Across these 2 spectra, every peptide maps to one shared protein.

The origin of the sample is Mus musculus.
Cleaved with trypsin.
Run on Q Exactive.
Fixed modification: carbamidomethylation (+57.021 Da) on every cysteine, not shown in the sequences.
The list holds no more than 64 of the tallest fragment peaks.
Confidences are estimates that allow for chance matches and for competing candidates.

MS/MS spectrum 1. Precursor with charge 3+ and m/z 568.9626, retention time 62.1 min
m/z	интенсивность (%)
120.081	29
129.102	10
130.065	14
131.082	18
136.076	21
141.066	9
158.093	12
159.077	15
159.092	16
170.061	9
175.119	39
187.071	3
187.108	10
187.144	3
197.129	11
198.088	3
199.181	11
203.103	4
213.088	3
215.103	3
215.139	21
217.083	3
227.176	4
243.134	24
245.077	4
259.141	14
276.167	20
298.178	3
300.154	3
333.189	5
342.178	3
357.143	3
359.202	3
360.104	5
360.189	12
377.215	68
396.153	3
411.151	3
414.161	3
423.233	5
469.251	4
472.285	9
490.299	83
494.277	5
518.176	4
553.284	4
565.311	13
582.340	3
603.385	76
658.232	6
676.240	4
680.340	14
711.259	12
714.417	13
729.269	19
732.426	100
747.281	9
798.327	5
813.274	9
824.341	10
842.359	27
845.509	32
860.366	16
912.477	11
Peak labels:
y1 +R 175.119
y2 +T 276.167
y3 +T 377.215
y4 +L 490.299
y5 +I 603.385
y6 +E 732.426
y7 +I 845.509
b2 +GT 159.077
b7 676.240
b8 +A 747.281
b9 +L 860.366
y1-NH3 158.093
y2-NH3 259.141
y3-H2O 359.202
y3-NH3 360.189
y4-H2O 472.285
y6-H2O 714.417
b2-H2O 141.066
b3-H2O 198.088
b5-H2O 414.161
b7-H2O 658.232
b8-H2O 729.269
b9-H2O 842.359
a2 131.082
internal-DA 187.071
internal-LT-CO 187.144
internal-LT-H2O 197.129
internal-LI-CO 199.181
internal-TT 203.103
internal-LT 215.139
internal-TD 217.083
internal-LI 227.176
internal-IE 243.134
internal-DE 245.077
internal-DAL 300.154
internal-DED 360.104
Best candidate: GTGTDEDALIEILTTR
Confidence: 0.99

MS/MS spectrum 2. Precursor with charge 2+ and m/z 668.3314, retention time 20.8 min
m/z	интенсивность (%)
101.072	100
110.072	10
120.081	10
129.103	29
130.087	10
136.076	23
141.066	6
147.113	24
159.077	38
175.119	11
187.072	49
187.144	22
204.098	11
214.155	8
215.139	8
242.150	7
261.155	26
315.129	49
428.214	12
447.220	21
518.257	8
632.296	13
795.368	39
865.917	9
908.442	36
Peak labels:
y1 +K 147.113
y2 +N 261.155
y4 +GE 447.220
y5 +A 518.257
y6 +N 632.296
y7 +Y 795.368
y8 +L 908.442
b2 +DA 187.072
b3 +Q 315.129
b4 +I 428.214
y1-H2O 129.103
y1-NH3 130.087
a2 159.077
internal-QI-CO 214.155
internal-QI 242.150
imm(Q) 101.072
imm(Y) 136.076
Best candidate: DAQILYNAGENK
Confidence: 0.99

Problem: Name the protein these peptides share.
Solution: Annexin A3 (Anxa3, O35639).

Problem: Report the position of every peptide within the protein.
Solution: GTGTDEDALIEILTTR (105-120), DAQILYNAGENK (178-189).

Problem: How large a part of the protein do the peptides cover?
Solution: Of the 323 residues in the protein, the peptides cover 28, or 9%.